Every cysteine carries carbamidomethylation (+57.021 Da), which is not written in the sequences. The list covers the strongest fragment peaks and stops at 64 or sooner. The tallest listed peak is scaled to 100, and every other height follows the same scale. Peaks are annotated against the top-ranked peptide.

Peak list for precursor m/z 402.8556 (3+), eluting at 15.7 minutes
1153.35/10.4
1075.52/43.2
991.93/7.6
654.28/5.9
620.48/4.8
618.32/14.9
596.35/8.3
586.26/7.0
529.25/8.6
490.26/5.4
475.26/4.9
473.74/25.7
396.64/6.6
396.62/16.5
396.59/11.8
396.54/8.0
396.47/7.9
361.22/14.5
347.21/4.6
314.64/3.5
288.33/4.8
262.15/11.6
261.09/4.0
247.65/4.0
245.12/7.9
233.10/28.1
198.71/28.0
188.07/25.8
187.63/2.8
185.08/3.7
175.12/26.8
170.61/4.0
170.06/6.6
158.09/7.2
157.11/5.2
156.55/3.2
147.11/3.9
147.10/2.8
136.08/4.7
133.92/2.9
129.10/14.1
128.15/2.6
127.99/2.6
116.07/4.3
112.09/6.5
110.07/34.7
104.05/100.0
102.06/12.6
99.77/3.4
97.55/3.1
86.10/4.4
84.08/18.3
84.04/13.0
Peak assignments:
| m/z | ion |
|---|---|
| 84.04 | imm. E-H2O |
| 102.06 | imm. E |
| 104.05 | imm. M |
| 112.09 | imm. R-NH3 |
| 157.11 | y1-H2O |
| 158.09 | y1-NH3 |
| 175.12 | y1 |
| 233.10 | a2 |
| 245.12 | y2-NH3 |
| 261.09 | b2 |
| 262.15 | y2 |
| 361.22 | y3 |
| 473.74 | y8^2 |
| 490.26 | y4 |
| 529.25 | y9-H2O^2 |
| 618.32 | y5 |
| 1075.52 | y9 |
Top hit: MEGDRQEVSR
Probability correct: 0.99
Modified residues: none
Elemental formula: C46H79N17O19S
Precursor mass error: -0.8 ppm
Intensity explained: 53%
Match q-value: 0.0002
Neutral mass: 1205.545 Da
Order not fixed by the main ion series: G3-R5

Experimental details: The sample was sourced from Schistosoma mansoni. Experimental condition: material: esophageal fragment; time: adult, 45 days after mouse infection. Peptides were produced with trypsin as the protease.